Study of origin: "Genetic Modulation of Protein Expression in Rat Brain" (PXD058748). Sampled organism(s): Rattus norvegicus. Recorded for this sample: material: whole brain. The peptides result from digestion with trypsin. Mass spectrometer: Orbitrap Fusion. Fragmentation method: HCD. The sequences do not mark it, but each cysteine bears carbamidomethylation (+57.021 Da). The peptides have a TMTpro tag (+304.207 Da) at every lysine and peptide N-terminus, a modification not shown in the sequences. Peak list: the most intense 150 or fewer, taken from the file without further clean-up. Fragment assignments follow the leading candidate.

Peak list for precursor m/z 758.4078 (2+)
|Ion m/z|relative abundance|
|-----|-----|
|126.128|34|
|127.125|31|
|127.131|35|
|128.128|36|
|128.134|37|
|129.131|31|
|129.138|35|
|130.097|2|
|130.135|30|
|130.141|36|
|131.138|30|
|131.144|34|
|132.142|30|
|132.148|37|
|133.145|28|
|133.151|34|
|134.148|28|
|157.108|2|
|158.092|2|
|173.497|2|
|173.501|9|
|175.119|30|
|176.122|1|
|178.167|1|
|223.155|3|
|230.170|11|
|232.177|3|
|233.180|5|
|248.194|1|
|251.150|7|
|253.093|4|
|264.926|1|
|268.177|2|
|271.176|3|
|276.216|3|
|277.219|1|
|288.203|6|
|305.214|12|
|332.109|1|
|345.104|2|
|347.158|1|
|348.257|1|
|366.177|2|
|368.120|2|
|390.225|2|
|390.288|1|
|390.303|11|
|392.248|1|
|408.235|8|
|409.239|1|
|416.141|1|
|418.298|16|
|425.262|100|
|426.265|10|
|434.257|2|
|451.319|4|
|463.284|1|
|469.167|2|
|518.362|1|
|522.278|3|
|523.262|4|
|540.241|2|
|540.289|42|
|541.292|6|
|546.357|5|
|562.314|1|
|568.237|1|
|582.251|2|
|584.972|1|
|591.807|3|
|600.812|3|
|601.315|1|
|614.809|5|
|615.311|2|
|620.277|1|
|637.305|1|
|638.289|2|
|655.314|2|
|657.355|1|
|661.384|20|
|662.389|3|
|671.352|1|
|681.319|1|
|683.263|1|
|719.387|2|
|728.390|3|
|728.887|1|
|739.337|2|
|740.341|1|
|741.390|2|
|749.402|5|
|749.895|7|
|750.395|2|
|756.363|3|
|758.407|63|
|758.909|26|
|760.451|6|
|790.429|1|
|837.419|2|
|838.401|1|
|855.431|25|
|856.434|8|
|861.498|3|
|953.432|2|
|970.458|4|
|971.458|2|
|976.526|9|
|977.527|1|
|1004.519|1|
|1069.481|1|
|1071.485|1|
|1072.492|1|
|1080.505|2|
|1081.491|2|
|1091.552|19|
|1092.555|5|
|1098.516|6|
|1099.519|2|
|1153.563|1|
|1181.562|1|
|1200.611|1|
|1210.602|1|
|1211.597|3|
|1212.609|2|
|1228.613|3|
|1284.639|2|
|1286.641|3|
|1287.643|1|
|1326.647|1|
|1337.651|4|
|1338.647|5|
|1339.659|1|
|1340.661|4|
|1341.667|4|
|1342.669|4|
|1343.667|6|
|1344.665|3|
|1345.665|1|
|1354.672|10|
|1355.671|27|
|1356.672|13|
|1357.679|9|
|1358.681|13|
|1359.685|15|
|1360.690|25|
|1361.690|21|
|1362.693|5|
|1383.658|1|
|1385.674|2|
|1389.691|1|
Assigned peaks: 126.128 -> tag reporter; 127.125 -> tag reporter; 127.131 -> tag reporter; 128.128 -> tag reporter; 128.134 -> tag reporter; 129.131 -> tag reporter; 129.138 -> tag reporter; 130.135 -> tag reporter; 130.141 -> tag reporter; 131.138 -> tag reporter; 131.144 -> tag reporter; 132.142 -> tag reporter; 132.148 -> tag reporter; 133.145 -> tag reporter; 133.151 -> tag reporter; 134.148 -> tag reporter; 157.108 -> y1-H2O; 158.092 -> y1-NH3; 175.119 -> y1; 176.122 -> y1 M+1; 223.155 -> internal HI-CO; 251.150 -> internal HI; 253.093 -> internal DH; 271.176 -> y2-NH3; 288.203 -> y2; 305.214 -> cleaved tag; 332.109 -> internal TDD; 366.177 -> internal DHI; 368.120 -> internal DDH; 390.303 -> a1; 408.235 -> y3-NH3; 409.239 -> y3-NH3 M+1; 418.298 -> b1; 425.262 -> y3; 426.265 -> y3 M+1; 469.167 -> internal TDDH; 518.362 -> a2; 522.278 -> y4-H2O; 523.262 -> y4-NH3; 540.289 -> y4; 541.292 -> y4 M+1; 546.357 -> b2; 614.809 -> b8^2; 615.311 -> b8^2 M+1; 637.305 -> y5-H2O; 638.289 -> y5-NH3; 655.314 -> y5; 661.384 -> b3; 662.389 -> b3 M+1; 671.352 -> b9^2; 739.337 -> y6-NH3; 740.341 -> y6-NH3 M+1; 749.402 -> p-H2O^2; 749.895 -> p-NH3^2; 750.395 -> p-NH3^2 M+1; 756.363 -> y6; 758.407 -> p^2; 758.909 -> p^2 M+1; 760.451 -> b4; 837.419 -> y7-H2O; 838.401 -> y7-NH3; 855.431 -> y7; 856.434 -> y7 M+1; 861.498 -> b5; 953.432 -> y8-NH3; 970.458 -> y8; 971.458 -> y8 M+1; 976.526 -> b6; 977.527 -> b6 M+1; 1080.505 -> y9-H2O; 1081.491 -> y9-NH3; 1091.552 -> b7; 1092.555 -> b7 M+1; 1098.516 -> y9; 1099.519 -> y9 M+1; 1200.611 -> a8; 1210.602 -> b8-H2O; 1228.613 -> b8
Proposed sequence: LQDVTDDHIR
How sure: firm
Next best: none
Formula: C58[13C]7H107N17[15N]2O22; Monoisotopic mass: 1514.8014 Da; Matched intensity: 79%; Neutral mass: 1514.801 Da